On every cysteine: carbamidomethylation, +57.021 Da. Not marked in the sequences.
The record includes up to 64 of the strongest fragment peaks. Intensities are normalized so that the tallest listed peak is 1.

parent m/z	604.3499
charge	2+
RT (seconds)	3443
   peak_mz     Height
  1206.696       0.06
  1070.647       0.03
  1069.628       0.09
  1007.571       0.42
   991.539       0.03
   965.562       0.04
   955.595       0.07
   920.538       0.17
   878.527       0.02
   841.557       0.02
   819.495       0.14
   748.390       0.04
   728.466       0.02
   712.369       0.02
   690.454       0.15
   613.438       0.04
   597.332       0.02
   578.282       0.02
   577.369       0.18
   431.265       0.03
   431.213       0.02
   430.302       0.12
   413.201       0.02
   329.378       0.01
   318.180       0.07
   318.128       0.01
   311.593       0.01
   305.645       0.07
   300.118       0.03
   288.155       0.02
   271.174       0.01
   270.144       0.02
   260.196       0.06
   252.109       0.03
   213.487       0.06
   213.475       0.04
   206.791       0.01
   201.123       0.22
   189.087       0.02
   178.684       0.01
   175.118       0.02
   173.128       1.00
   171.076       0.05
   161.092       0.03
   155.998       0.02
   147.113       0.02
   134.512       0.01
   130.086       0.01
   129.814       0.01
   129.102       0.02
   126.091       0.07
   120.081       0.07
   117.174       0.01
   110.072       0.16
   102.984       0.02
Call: SLSTELFK[Acetyl]LK, probability 50%; or SLSTELFK[Acetyl]IK, probability 50%
Interpreted peaks under the best match: 120.081 is imm F | 126.091 is imm K(ac)-NH3 | 129.102 is y1-H2O+ | 130.086 is y1-NH3+ | 147.113 is y1+ | 161.092 is ST-CO internal | 171.076 is ST-H2O internal | 173.128 is a2+ | 189.087 is ST internal | 201.123 is b2+ | 260.196 is y2+ | 270.144 is b3-H2O+ | 288.155 is b3+ | 300.118 is STE-H2O internal | 318.128 is STE internal | 318.180 is FK[Acetyl] internal | 430.302 is y3+ | 431.213 is LSTE internal | 431.265 is LFK[Acetyl] internal | 577.369 is y4+ | 690.454 is y5+ | 819.495 is y6+ | 920.538 is y7+ | 1007.571 is y8+

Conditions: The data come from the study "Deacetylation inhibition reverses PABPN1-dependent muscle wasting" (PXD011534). The sample was taken from Mus musculus. The sample: genotype: PABPN1 knockdown (shRNA); extract: acetyl-lysine peptide enrichment. The proteins had been digested by trypsin. Acquisition instrument: Q Exactive.